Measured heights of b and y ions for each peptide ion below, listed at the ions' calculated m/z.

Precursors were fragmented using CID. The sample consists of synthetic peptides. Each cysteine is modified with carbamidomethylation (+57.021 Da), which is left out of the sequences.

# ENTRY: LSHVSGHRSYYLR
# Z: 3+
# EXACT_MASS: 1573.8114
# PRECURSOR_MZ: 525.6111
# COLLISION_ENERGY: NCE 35
* {175.12, 2} <y1>
* {201.12, 1} <b2>
* {219.13, 1} <b4++>
* {226.14, 1} <y3++>
* {262.64, 1} <b5++>
* {288.20, 1} <y2>
* {291.16, 1} <b6++>
* {338.18, 15} <b3>
* {351.18, 1} <y5++>
* {359.69, 1} <b7++>
* {429.24, 4} <y6++>
* {437.25, 9} <b4>
* {437.74, 5} <b8++>
* {451.27, 2} <y3>
* {497.76, 8} <y7++>
* {524.28, 1} <b5>
* {526.28, 1} <y8++>
* {562.78, 1} <b10++>
* {569.79, 100} <y9++>
* {581.30, 1} <b6>
* {614.33, 1} <y4>
* {619.33, 78} <y10++>
* {644.32, 5} <b11++>
* {687.85, 48} <y11++>
* {700.86, 9} <b12++>
* {701.36, 9} <y5>
* {718.36, 2} <b7>
* {731.37, 13} <y12++>
* {857.46, 1} <y6>
* {874.46, 1} <b8>
* {961.50, 1} <b9>
* {1287.62, 1} <b11>

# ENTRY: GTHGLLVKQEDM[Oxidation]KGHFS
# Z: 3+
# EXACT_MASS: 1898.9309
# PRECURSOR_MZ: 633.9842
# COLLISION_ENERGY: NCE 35
* {224.10, 1} <y4++>
* {253.12, 8} <y2>
* {288.15, 1} <y5++>
* {290.17, 2} <b6++>
* {296.14, 7} <b3>
* {353.16, 7} <b4>
* {361.67, 9} <y6++>
* {390.18, 2} <y3>
* {403.75, 1} <b8++>
* {419.18, 2} <y7++>
* {447.20, 5} <y4>
* {466.24, 13} <b5>
* {467.78, 6} <b9++>
* {483.70, 2} <y8++>
* {547.73, 8} <y9++>
* {579.32, 15} <b6>
* {589.81, 39} <b11++>
* {611.78, 9} <y10++>
* {661.31, 18} <y11++>
* {663.33, 2} <b12++>
* {678.39, 18} <b7>
* {717.86, 32} <y12++>
* {722.33, 27} <y6>
* {727.38, 4} <b13++>
* {755.89, 5} <b14++>
* {774.40, 25} <y13++>
* {802.91, 100} <y14++>
* {806.49, 9} <b8>
* {824.42, 36} <b15++>
* {837.36, 9} <y7>
* {871.44, 16} <y15++>
* {921.96, 1} <y16++>
* {934.55, 1} <b9>
* {966.40, 7} <y8>
* {1063.59, 1} <b10>
* {1094.46, 2} <y9>
* {1178.62, 5} <b11>
* {1222.55, 1} <y10>
* {1321.62, 1} <y11>
* {1325.65, 1} <b12>
* {1434.70, 1} <y12>
* {1453.75, 1} <b13>
* {1510.77, 1} <b14>

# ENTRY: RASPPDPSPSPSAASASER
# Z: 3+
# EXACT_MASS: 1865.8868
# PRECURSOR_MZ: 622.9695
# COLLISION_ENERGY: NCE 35
* {175.12, 1} <y1>
* {196.10, 1} <y3++>
* {228.15, 1} <b2>
* {255.15, 1} <b5++>
* {275.14, 1} <y5++>
* {304.16, 1} <y2>
* {312.66, 1} <b6++>
* {315.18, 2} <b3>
* {346.17, 1} <y7++>
* {361.19, 3} <b7++>
* {391.19, 3} <y3>
* {404.70, 11} <b8++>
* {412.23, 1} <b4>
* {438.21, 25} <y9++>
* {453.23, 2} <b9++>
* {462.23, 2} <y4>
* {481.73, 1} <y10++>
* {496.74, 13} <b10++>
* {509.28, 1} <b5>
* {530.26, 100} <y11++>
* {545.27, 2} <b11++>
* {549.26, 5} <y5>
* {573.77, 1} <y12++>
* {588.79, 2} <b12++>
* {620.30, 1} <y6>
* {624.30, 2} <b13++>
* {624.31, 2} <b6>
* {659.82, 5} <b14++>
* {691.34, 2} <y7>
* {703.34, 3} <b15++>
* {721.36, 1} <b7>
* {728.34, 1} <y15++>
* {738.86, 4} <b16++>
* {776.87, 1} <y16++>
* {778.37, 2} <y8>
* {782.37, 1} <b17++>
* {808.39, 46} <b8>
* {820.38, 1} <y17++>
* {846.89, 1} <b18++>
* {875.42, 14} <y9>
* {905.45, 1} <b9>
* {962.45, 3} <y10>
* {992.48, 7} <b10>
* {1059.51, 9} <y11>
* {1089.53, 1} <b11>
* {1146.54, 1} <y12>
* {1176.56, 1} <b12>
* {1243.59, 1} <y13>
* {1247.60, 1} <b13>
* {1358.62, 1} <y14>

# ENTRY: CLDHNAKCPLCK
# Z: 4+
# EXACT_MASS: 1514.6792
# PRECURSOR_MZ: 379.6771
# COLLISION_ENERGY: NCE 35
* {147.11, 4} <y1>
* {154.08, 1} <y2++>
* {259.14, 20} <y4++>
* {263.61, 15} <b4++>
* {269.14, 1} <y6+++>
* {274.12, 8} <b2>
* {280.47, 1} <b7+++>
* {292.82, 2} <y7+++>
* {307.14, 31} <y2>
* {320.63, 8} <b5++>
* {330.83, 8} <y8+++>
* {333.81, 15} <b8+++>
* {339.16, 15} <y5++>
* {356.15, 8} <b6++>
* {366.16, 17} <b9+++>
* {389.15, 17} <b3>
* {403.21, 14} <y6++>
* {403.85, 5} <b10+++>
* {414.86, 100} <y10+++>
* {420.20, 17} <b7++>
* {420.23, 17} <y3>
* {438.73, 21} <y7++>
* {452.56, 61} <y11+++>
* {457.20, 11} <b11+++>
* {495.75, 41} <y8++>
* {500.21, 59} <b8++>
* {517.28, 40} <y4>
* {526.21, 12} <b4>
* {548.74, 5} <b9++>
* {564.28, 4} <y9++>
* {605.28, 7} <b10++>
* {621.79, 1} <y10++>
* {640.25, 1} <b5>
* {677.31, 7} <y5>
* {678.33, 2} <y11++>
* {685.29, 1} <b11++>
* {711.29, 3} <b6>
* {805.41, 1} <y6>
* {839.38, 1} <b7>
* {876.44, 1} <y7>

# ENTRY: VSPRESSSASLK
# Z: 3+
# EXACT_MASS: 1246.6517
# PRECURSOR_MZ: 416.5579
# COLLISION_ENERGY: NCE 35
* {147.11, 1} <y1>
* {174.12, 1} <y3++>
* {187.11, 9} <b2>
* {220.63, 1} <b4++>
* {253.15, 1} <y5++>
* {260.20, 1} <y2>
* {284.16, 1} <b3>
* {285.16, 1} <b5++>
* {296.67, 1} <y6++>
* {328.67, 1} <b6++>
* {340.18, 1} <y7++>
* {347.23, 1} <y3>
* {372.19, 1} <b7++>
* {404.71, 6} <y8++>
* {418.27, 1} <y4>
* {440.26, 1} <b4>
* {482.76, 1} <y9++>
* {505.30, 1} <y5>
* {531.28, 100} <y10++>
* {551.28, 1} <b11++>
* {569.30, 1} <b5>
* {574.80, 7} <y11++>
* {592.33, 1} <y6>
* {656.34, 1} <b6>
* {679.36, 1} <y7>
* {743.37, 1} <b7>
* {808.40, 1} <y8>
* {901.44, 1} <b9>

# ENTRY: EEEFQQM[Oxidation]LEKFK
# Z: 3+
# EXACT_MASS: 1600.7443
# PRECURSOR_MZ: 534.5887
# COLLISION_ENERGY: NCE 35
* {211.64, 2} <y3++>
* {259.09, 2} <b2>
* {276.16, 7} <y4++>
* {294.18, 4} <y2>
* {332.71, 6} <y5++>
* {388.14, 1} <b3>
* {406.22, 26} <y6++>
* {422.28, 4} <y3>
* {534.28, 1} <y8++>
* {551.32, 1} <y4>
* {607.82, 100} <y9++>
* {654.79, 2} <b10++>
* {664.40, 6} <y5>
* {672.34, 74} <y10++>
* {728.33, 1} <b11++>
* {736.86, 1} <y11++>
* {791.32, 1} <b6>
* {811.44, 1} <y6>
* {938.36, 1} <b7>
* {939.50, 1} <y7>
* {1180.48, 1} <b9>

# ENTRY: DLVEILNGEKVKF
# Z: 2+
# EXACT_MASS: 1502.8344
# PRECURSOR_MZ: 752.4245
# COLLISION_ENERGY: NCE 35
* {229.12, 12} <b2>
* {294.18, 18} <y2>
* {328.19, 11} <b3>
* {354.21, 1} <y6++>
* {393.25, 6} <y3>
* {411.23, 2} <y7++>
* {457.23, 30} <b4>
* {467.77, 1} <y8++>
* {521.34, 14} <y4>
* {524.31, 6} <y9++>
* {556.30, 3} <b10++>
* {570.31, 28} <b5>
* {588.83, 15} <y10++>
* {638.37, 26} <y11++>
* {650.39, 5} <y5>
* {683.40, 14} <b6>
* {694.91, 18} <y12++>
* {707.41, 26} <y6>
* {797.44, 4} <b7>
* {821.45, 40} <y7>
* {854.46, 4} <b8>
* {934.54, 48} <y8>
* {983.50, 15} <b9>
* {1047.62, 25} <y9>
* {1111.60, 9} <b10>
* {1176.66, 24} <y10>
* {1210.67, 100} <b11>
* {1275.73, 4} <y11>
* {1338.76, 2} <b12>

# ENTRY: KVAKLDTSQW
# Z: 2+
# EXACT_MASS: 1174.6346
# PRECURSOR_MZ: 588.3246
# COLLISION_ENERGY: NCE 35
* {205.10, 28} <y1>
* {228.17, 9} <b2>
* {299.21, 19} <b3>
* {328.21, 1} <b6++>
* {333.16, 27} <y2>
* {378.73, 3} <b7++>
* {420.19, 9} <y3>
* {422.25, 15} <b8++>
* {427.30, 31} <b4>
* {439.22, 8} <y7++>
* {486.28, 100} <b9++>
* {521.24, 18} <y4>
* {524.28, 3} <y9++>
* {540.39, 44} <b5>
* {636.26, 13} <y5>
* {655.41, 62} <b6>
* {749.35, 18} <y6>
* {756.46, 28} <b7>
* {843.49, 63} <b8>
* {877.44, 13} <y7>
* {948.48, 73} <y8>
* {971.55, 82} <b9>
* {1047.55, 67} <y9>

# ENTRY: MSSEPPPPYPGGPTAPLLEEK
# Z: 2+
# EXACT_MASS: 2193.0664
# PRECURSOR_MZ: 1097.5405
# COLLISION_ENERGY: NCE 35
* {405.20, 1} <y3>
* {435.15, 1} <b4>
* {518.28, 1} <y4>
* {532.21, 1} <b5>
* {556.30, 1} <y11++>
* {604.83, 1} <y12++>
* {629.26, 1} <b6>
* {631.37, 1} <y5>
* {686.36, 1} <y13++>
* {726.31, 1} <b7>
* {728.42, 10} <y6>
* {783.41, 7} <y15++>
* {799.46, 1} <y7>
* {823.37, 1} <b8>
* {831.94, 5} <y16++>
* {880.47, 100} <y17++>
* {900.50, 1} <y8>
* {944.99, 1} <y18++>
* {986.43, 14} <b9>
* {988.50, 1} <y19++>
* {997.56, 2} <y9>
* {1054.58, 2} <y10>
* {1083.48, 1} <b10>
* {1111.60, 1} <y11>
* {1140.50, 1} <b11>
* {1197.52, 2} <b12>
* {1208.65, 18} <y12>
* {1371.72, 1} <y13>
* {1395.62, 1} <b14>
* {1466.66, 10} <b15>
* {1468.77, 3} <y14>
* {1563.71, 1} <b16>
* {1565.82, 6} <y15>
* {1662.87, 8} <y16>
* {1676.80, 1} <b17>
* {1759.93, 3} <y17>
* {1789.88, 2} <b18>
* {1888.97, 1} <y18>
* {1918.93, 2} <b19>

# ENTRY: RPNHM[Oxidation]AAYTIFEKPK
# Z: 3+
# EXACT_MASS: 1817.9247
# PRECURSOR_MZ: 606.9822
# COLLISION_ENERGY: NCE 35
* {244.17, 21} <y2>
* {251.16, 2} <y4++>
* {253.14, 10} <b4++>
* {254.16, 7} <b2>
* {326.65, 48} <b5++>
* {362.17, 95} <b6++>
* {368.20, 7} <b3>
* {372.26, 18} <y3>
* {381.23, 5} <y6++>
* {397.69, 82} <b7++>
* {431.76, 9} <y7++>
* {479.22, 54} <b8++>
* {501.30, 28} <y4>
* {505.26, 39} <b4>
* {513.29, 24} <y8++>
* {529.75, 36} <b9++>
* {548.81, 17} <y9++>
* {584.32, 46} <y10++>
* {648.37, 100} <y5>
* {652.30, 6} <b5>
* {657.84, 17} <y11++>
* {659.82, 16} <b11++>
* {723.34, 10} <b6>
* {724.34, 33} <b12++>
* {726.37, 9} <y12++>
* {761.46, 54} <y6>
* {783.39, 6} <y13++>
* {788.39, 23} <b13++>
* {794.37, 26} <b7>
* {831.92, 7} <y14++>
* {862.50, 58} <y7>
* {957.44, 17} <b8>
* {1025.57, 44} <y8>
* {1058.48, 6} <b9>
* {1096.60, 10} <y9>
* {1167.64, 4} <y10>
* {1171.57, 4} <b10>
* {1318.64, 1} <b11>
* {1447.68, 1} <b12>